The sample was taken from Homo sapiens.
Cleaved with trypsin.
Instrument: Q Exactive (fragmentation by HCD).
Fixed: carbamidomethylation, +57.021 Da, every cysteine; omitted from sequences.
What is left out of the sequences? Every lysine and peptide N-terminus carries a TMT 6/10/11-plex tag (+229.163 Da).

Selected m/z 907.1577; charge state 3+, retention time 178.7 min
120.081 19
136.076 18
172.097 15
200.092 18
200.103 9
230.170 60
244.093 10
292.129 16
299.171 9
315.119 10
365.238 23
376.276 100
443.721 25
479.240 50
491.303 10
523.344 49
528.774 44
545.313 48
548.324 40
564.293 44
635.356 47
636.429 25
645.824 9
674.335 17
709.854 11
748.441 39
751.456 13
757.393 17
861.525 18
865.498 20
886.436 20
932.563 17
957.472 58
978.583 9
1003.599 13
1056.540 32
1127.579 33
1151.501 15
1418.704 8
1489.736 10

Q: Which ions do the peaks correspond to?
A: 136.08 [Imm-Y] | 200.10 [QA internal] | 230.17 [whole tag] | 292.13 [AYG internal] | 299.17 [AVQ internal] | 376.28 [y1] | 491.30 [y2] | 545.31 [b3] | 548.32 [y3] | 635.36 [y4] | 748.44 [y5] | 757.39 [b5] | 861.53 [y6] | 886.44 [b6] | 932.56 [y7] | 957.47 [b7] | 1003.60 [y8] | 1056.54 [b8] | 1127.58 [b9] | 1418.70 [b12] | 1489.74 [b13]

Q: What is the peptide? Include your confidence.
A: SIN(+0.98)PDEAVAYGAAVQAAILSGDK
Probability correct: 95%
Other candidates: none found